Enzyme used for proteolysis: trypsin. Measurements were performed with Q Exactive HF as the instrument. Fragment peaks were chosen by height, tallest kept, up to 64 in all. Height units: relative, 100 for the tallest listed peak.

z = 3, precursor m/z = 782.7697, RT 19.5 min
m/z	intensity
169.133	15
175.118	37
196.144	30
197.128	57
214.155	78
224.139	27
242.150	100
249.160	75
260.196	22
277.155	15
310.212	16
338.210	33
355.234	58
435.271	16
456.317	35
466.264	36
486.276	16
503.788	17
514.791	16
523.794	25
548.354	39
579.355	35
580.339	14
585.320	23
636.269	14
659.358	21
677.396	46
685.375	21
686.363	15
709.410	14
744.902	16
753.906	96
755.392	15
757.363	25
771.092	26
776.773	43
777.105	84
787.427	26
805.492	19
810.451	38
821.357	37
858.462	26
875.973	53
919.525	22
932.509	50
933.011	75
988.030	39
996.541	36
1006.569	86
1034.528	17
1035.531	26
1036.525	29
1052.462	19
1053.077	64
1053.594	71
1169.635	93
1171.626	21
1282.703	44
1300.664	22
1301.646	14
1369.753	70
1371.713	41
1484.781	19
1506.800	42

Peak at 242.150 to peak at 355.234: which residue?
They sit 113.084 apart, and that matches leucine or isoleucine (L/I) (residue mass 113.084).

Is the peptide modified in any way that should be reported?
The answer is no.

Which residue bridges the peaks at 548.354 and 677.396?
For a gap of 129.042, the match is glutamate (E), with residue mass 129.043.

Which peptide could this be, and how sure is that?
QLLQLMIHSLYSNKEIFLR
Match confidence: 99%

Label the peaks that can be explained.
175.118 y1 +R, 435.271 y3 +FL, 548.354 y4 +I, 677.396 y5 +E, 805.492 y6 +K, 919.525 y7 +N, 1006.569 y8 +S, 503.788 y8++, 1169.635 y9 +Y, 585.320 y9++, 1282.703 y10 +L, 1369.753 y11 +S, 685.375 y11++, 1506.800 y12 +H, 753.906 y12++, 810.451 y13++ +I, 875.973 y14++ +M, 932.509 y15++ +L, 996.541 y16++ +Q, 1053.077 y17++ +L, 242.150 b2 +QL, 355.234 b3 +L, 744.902 y12-H2O++, 988.030 y16-NH3++, 224.139 b2-H2O, 338.210 b3-NH3, 466.264 b4-NH3, 579.355 b5-NH3, 709.410 b6-H2O, 523.794 b9-H2O++, 580.339 b10-H2O++, 214.155 a2, 776.773 prec-H2O+++, 777.105 prec-NH3+++, 249.160 internal LY-CO, 277.155 internal LY, 486.276 internal LQLM, 933.011 y15++ iso1

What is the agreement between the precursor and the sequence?
We calculate m/z 782.7716, so the error is -2.4 ppm.

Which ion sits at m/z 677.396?
Assignment for m/z 677.396: y5, i.e. the last 5 residues (EIFLR), charge 1+.

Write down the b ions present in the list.
b2 and b3.